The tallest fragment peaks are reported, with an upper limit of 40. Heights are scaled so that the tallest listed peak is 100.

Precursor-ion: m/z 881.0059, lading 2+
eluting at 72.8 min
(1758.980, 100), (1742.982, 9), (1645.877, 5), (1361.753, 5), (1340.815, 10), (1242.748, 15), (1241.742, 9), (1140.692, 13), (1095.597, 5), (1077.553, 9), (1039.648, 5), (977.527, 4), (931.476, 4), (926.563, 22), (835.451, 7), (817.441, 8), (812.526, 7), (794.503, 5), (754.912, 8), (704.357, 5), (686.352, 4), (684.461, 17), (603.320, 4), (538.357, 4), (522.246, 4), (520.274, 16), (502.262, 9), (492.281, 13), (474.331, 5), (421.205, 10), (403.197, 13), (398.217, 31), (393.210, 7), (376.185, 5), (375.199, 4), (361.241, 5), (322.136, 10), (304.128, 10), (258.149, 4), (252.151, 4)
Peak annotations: 926.563 [y(8)], 684.461 [y(6)], 520.274 [b(5)], 1140.692 [y(10)], 492.281 [a(5)], 403.197 [b(4)-H2O], 1340.815 [y(12)], 304.128 [b(3)-H2O], 322.136 [b(3)], 421.205 [b(4)], 502.262 [b(5)-H2O], 1241.742 [y(11)], 1077.553 [b(10)], 817.441 [b(8)-H2O], 812.526 [y(7)], 835.451 [b(8)], 393.210 [a(4)], 794.503 [y(7)-H2O], 361.241 [y(3)], 1039.648 [y(9)], 704.357 [b(7)-H2O], 474.331 [y(4)], 538.357 [int PLLIT], 931.476 [b(9)-H2O]
Leading candidate: YGTVVTTLNQPLLITK - very strong
Precursor error: -6.3 ppm
From protein: PIWIL3 (PIWIL3, E1B838)
Location: 376-391
Measured neutral mass: 1759.997 Da

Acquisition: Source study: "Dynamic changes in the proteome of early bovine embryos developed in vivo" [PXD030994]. Source species: Bos taurus. Enzyme: trypsin. Source instrument: timsTOF Pro.